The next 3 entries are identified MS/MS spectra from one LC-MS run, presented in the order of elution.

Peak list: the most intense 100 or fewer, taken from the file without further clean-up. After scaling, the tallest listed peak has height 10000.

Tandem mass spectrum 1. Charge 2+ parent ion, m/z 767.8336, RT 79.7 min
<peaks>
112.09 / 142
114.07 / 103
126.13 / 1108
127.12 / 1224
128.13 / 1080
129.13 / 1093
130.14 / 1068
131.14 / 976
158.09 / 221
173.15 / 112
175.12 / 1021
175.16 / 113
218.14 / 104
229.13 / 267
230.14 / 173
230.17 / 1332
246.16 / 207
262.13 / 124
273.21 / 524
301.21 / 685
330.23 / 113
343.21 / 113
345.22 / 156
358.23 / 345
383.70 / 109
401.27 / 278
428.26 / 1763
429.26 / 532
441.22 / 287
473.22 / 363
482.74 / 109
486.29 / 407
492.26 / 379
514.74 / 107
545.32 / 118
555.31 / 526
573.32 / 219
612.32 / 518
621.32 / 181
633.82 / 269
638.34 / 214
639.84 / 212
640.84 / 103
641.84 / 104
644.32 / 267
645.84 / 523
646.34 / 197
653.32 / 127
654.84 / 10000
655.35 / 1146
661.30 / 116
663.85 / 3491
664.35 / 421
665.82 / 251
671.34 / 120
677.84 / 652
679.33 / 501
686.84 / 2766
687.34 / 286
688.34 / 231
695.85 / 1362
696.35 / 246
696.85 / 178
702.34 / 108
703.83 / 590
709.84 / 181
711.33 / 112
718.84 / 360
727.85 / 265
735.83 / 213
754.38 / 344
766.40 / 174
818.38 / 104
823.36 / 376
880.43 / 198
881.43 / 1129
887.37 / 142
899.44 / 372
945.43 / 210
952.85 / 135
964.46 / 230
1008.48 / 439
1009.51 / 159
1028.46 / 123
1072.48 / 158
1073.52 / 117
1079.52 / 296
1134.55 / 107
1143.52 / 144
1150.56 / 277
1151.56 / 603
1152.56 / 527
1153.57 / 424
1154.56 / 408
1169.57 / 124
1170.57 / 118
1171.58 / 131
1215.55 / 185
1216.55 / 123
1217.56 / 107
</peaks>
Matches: {"(+229.16)-AGAGS(+79.97)M(+15.99)QDM(+15.99)VAR": "90%"}
Ion assignments: 112.09 -> imm. R-NH3; 126.13 -> tag reporter; 127.12 -> tag reporter; 128.13 -> tag reporter; 129.13 -> tag reporter; 130.14 -> tag reporter; 131.14 -> tag reporter; 158.09 -> y1-NH3; 175.12 -> y1; 229.13 -> y2-NH3; 230.17 -> cleaved tag; 246.16 -> y2; 273.21 -> a1; 301.21 -> b1; 330.23 -> a2; 345.22 -> y3; 358.23 -> b2; 401.27 -> a3; 428.26 -> y4-CH4SO; 429.26 -> y4-CH4SO 13C; 486.29 -> b4; 492.26 -> y4; 555.31 -> b5-H3PO4; 671.34 -> y6-CH4SO; 702.34 -> b6-H3PO4; 718.84 -> precursor-H3PO4++; 735.83 -> precursor-CH4SO++; 818.38 -> y7-CH4SO; 945.43 -> b8-H3PO4

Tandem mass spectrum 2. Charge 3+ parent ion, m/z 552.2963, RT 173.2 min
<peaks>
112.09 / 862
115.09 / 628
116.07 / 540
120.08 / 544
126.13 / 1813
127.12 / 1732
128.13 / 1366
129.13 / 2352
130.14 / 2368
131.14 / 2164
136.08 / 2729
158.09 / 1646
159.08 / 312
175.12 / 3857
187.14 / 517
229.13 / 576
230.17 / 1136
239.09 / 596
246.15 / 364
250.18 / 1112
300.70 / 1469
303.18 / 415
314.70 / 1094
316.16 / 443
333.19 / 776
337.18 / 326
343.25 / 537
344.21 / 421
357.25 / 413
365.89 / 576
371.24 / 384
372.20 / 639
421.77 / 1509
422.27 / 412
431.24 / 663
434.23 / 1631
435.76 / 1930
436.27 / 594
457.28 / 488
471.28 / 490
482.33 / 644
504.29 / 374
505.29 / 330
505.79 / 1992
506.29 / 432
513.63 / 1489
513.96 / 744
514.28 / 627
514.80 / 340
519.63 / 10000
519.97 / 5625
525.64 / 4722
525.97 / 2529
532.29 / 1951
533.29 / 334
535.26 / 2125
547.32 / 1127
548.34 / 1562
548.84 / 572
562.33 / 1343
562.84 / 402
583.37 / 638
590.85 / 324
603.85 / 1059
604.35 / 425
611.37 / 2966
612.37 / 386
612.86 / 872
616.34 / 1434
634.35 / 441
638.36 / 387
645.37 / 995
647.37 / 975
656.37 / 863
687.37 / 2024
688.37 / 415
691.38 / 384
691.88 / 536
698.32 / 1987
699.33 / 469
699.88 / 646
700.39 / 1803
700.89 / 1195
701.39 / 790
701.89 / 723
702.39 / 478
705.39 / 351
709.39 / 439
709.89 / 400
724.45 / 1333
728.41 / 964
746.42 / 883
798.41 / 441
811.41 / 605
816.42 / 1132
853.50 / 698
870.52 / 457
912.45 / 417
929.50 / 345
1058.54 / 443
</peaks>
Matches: {"(+229.16)-IRELEAS(+79.97)LTSAR": "99%"}
Ion assignments: 112.09 -> imm. R-NH3; 126.13 -> tag reporter; 127.12 -> tag reporter; 128.13 -> tag reporter; 129.13 -> tag reporter; 130.14 -> tag reporter; 131.14 -> tag reporter; 158.09 -> y1-NH3; 159.08 -> SA internal; 175.12 -> y1; 229.13 -> y2-NH3; 230.17 -> cleaved tag; 246.15 -> y2; 250.18 -> b2++; 314.70 -> b3++; 316.16 -> y3-NH3; 333.19 -> y3; 343.25 -> b1; 371.24 -> b4++; 434.23 -> y4; 435.76 -> b5++; 436.27 -> b5++ 13C; 471.28 -> b6++; 482.33 -> b2-NH3; 505.79 -> b7-H3PO4++; 506.29 -> b7-H3PO4++ 13C; 519.63 -> precursor-H3PO4+++; 519.97 -> precursor-H3PO4+++ 13C; 547.32 -> y5; 562.33 -> b8-H3PO4++; 562.84 -> b8-H3PO4++ 13C; 611.37 -> b3-NH3; 612.37 -> b3-NH3 13C; 612.86 -> b9-H3PO4++; 616.34 -> y6-H3PO4; 656.37 -> b10-H3PO4++; 687.37 -> y7-H3PO4; 688.37 -> y7-H3PO4 13C; 724.45 -> b4-NH3; 816.42 -> y8-H3PO4; 853.50 -> b5-NH3; 870.52 -> b5; 929.50 -> y9-H3PO4; 1058.54 -> y10-H3PO4

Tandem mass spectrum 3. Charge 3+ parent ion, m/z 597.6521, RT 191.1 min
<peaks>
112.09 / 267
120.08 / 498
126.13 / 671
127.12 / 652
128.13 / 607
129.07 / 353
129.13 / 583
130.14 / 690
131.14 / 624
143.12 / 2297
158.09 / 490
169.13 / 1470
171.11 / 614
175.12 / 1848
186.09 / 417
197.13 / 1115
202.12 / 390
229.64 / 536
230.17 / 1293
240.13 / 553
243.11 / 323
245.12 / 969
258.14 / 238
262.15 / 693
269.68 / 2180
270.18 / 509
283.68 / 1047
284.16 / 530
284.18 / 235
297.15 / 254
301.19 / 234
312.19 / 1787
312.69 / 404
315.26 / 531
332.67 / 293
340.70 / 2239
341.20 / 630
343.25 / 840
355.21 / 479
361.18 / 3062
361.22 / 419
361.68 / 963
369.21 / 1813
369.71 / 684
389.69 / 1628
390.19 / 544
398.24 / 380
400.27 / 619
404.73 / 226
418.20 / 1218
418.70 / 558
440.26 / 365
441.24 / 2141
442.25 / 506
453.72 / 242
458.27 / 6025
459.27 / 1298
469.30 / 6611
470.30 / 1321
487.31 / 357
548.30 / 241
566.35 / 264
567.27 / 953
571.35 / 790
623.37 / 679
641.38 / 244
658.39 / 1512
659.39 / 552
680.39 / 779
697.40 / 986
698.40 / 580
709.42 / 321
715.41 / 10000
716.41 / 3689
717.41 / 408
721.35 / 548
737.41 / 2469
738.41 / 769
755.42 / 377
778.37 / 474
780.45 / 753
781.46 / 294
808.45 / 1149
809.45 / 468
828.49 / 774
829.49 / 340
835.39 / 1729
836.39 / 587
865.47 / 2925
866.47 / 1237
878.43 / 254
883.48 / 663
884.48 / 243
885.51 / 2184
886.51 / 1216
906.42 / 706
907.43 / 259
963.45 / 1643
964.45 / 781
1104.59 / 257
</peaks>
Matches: {"(+229.16)-LGS(+79.97)PGGGAGIGSIPVSR": "99%"}
Ion assignments: 112.09 -> imm. R-NH3; 126.13 -> tag reporter; 127.12 -> tag reporter; 128.13 -> tag reporter; 129.07 -> GA internal; 129.13 -> tag reporter; 130.14 -> tag reporter; 131.14 -> tag reporter; 143.12 -> GI-CO internal; 158.09 -> y1-NH3; 169.13 -> PV-CO internal; 171.11 -> GI internal; 175.12 -> y1; 186.09 -> GGA internal; 197.13 -> PV internal; 229.64 -> y4++; 230.17 -> cleaved tag; 240.13 -> IGS-H2O internal; 243.11 -> GGGA internal; 245.12 -> y2-NH3; 258.14 -> IGS internal; 262.15 -> y2; 284.16 -> PVS internal; 315.26 -> a1; 343.25 -> b1; 361.22 -> y3; 400.27 -> b2; 440.26 -> y4-H2O; 441.24 -> y4-NH3; 442.25 -> y4-NH3 13C; 458.27 -> y4; 459.27 -> y4 13C; 469.30 -> b3-H3PO4; 470.30 -> b3-H3PO4 13C; 566.35 -> b4-H3PO4; 567.27 -> b3; 571.35 -> y5; 623.37 -> b5-H3PO4; 658.39 -> y6; 659.39 -> y6 13C; 680.39 -> b6-H3PO4; 697.40 -> y7-H2O; 698.40 -> y7-H2O 13C; 715.41 -> y7; 716.41 -> y7 13C; 717.41 -> y7 13C2; 721.35 -> b5; 737.41 -> b7-H3PO4; 738.41 -> b7-H3PO4 13C; 778.37 -> b6; 808.45 -> b8-H3PO4; 809.45 -> b8-H3PO4 13C; 828.49 -> y8; 829.49 -> y8 13C; 835.39 -> b7; 836.39 -> b7 13C; 865.47 -> b9-H3PO4; 866.47 -> b9-H3PO4 13C; 878.43 -> a8; 885.51 -> y9; 886.51 -> y9 13C; 906.42 -> b8; 907.43 -> b8 13C; 963.45 -> b9; 964.45 -> b9 13C

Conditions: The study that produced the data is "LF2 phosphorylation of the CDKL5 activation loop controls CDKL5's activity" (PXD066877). This sample is of Chlamydomonas reinhardtii origin. Sample details: method: TMT 6-plex, Q Exactive Plus. Enzyme used for proteolysis: trypsin. The spectra were recorded with HCD fragmentation.